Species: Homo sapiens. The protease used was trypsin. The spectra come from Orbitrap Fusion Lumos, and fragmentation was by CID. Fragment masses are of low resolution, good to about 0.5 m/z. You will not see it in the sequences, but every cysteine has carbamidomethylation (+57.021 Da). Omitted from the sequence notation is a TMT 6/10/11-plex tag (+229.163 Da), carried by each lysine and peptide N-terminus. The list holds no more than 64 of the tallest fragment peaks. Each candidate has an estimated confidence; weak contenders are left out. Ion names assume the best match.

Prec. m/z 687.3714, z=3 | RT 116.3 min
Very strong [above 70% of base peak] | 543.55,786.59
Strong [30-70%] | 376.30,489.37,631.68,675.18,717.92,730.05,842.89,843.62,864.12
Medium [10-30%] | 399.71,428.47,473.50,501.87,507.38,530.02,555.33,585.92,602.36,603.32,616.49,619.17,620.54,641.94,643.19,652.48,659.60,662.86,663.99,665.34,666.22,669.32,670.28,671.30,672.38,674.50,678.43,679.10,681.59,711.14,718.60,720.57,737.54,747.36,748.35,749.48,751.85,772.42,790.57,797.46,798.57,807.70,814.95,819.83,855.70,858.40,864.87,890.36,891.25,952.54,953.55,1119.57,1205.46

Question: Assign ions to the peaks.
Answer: 376.30 is y1+ | 489.37 is y2+ | 798.57 is y5+ | 855.70 is y6+ | 428.47 is y6++ | 501.87 is y7++ | 585.92 is y9++ | 890.36 is b5+ | 530.02 is b7++ | 1205.46 is b8+ | 603.32 is b8++ | 631.68 is b9++ | 786.59 is b12++ | 842.89 is b13++ | 602.36 is y3+ or b3+ | 730.05 is y11++ or b11++ | 681.59 is p-H2O+++

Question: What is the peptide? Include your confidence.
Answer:
* CDPCQPAFGPVLLK (confidence 0.99)

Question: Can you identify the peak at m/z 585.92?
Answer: Peak at m/z 585.92, assigned y9++: the last 9 residues (PAFGPVLLK), charge 2+.

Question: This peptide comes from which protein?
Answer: Dual E2 ubiquitin-conjugating enzyme/E3 ubiquitin-protein ligase BIRC6 (BIRC6, Q9NR09), residues 1417 to 1430.